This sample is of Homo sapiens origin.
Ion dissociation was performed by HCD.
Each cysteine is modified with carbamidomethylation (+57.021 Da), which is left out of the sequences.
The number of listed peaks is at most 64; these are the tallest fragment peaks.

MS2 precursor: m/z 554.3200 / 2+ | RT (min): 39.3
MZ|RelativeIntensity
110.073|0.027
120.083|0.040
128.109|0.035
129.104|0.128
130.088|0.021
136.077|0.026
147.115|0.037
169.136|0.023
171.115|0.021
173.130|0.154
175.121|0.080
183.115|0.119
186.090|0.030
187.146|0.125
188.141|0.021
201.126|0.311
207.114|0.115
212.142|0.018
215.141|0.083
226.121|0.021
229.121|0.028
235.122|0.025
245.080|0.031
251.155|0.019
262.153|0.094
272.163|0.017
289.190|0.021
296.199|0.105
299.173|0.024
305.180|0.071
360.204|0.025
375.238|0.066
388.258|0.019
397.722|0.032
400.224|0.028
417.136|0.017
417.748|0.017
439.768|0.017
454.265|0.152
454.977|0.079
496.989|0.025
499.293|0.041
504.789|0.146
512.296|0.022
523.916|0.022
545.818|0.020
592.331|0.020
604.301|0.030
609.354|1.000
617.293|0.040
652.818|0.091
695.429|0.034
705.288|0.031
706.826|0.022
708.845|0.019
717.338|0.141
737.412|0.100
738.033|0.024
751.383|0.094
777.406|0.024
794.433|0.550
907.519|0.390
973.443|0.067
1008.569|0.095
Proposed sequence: VTLGQPHLSR
Estimated probability: 0.99
Also possible: -
Modified residues: none | Calculated mass: 1106.6196 Da | Precursor mass error: +5.2 ppm | Explained intensity: 75% | Order not fixed by the main ion series: none
Assignments: 609.35 -> y(5) | 794.43 -> y(7) | 907.52 -> y(8) | 201.13 -> b(2) | 173.13 -> a(2) | 454.27 -> y(8)++ | 504.79 -> y(9)++ | 187.15 -> int TL-CO | 183.12 -> b(2)-H2O | 296.20 -> b(3)-H2O | 737.41 -> y(6) | 1008.57 -> y(9) | 262.15 -> y(2) | 215.14 -> int TL | 175.12 -> y(1) | 305.18 -> y(5)++ | 375.24 -> y(3) | 499.29 -> b(5) | 397.72 -> y(7)++ | 186.09 -> int GQ | 400.22 -> int TLGQ | 110.07 -> immonium H | 235.12 -> int PH | 360.20 -> y(6)-H2O++ | 299.17 -> int LGQ | 777.41 -> y(7)-NH3 | 512.30 -> y(4) | 226.12 -> int QP | 171.12 -> int LG | 592.33 -> y(5)-NH3 | 251.16 -> int HL | 272.16 -> int TLG